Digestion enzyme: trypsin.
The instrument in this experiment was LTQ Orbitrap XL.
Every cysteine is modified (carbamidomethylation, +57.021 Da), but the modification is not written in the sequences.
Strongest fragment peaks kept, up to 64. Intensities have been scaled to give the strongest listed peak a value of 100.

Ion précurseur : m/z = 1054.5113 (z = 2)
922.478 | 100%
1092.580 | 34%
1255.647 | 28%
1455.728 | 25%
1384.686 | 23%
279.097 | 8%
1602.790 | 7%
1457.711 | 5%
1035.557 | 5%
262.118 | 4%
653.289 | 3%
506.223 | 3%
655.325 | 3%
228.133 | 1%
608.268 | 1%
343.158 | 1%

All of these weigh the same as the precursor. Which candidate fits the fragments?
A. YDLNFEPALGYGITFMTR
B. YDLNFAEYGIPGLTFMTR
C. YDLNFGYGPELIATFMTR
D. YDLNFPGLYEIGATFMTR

Option B, YDLNFAEYGIPGLTFMTR. For the b and y ions, the match counts are 6 for A, 11 for B, 6 for C and 6 for D.

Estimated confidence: 0.99
Peak identities: [(922.478, "y8"), (1092.580, "y10"), (1255.647, "y11"), (1455.728, "y13"), (1384.686, "y12"), (279.097, "b2"), (1602.790, "y14"), (1035.557, "y9"), (262.118, "int. NF"), (653.289, "b5"), (506.223, "b4"), (655.325, "y5"), (228.133, "int. LN"), (343.158, "int. DLN")]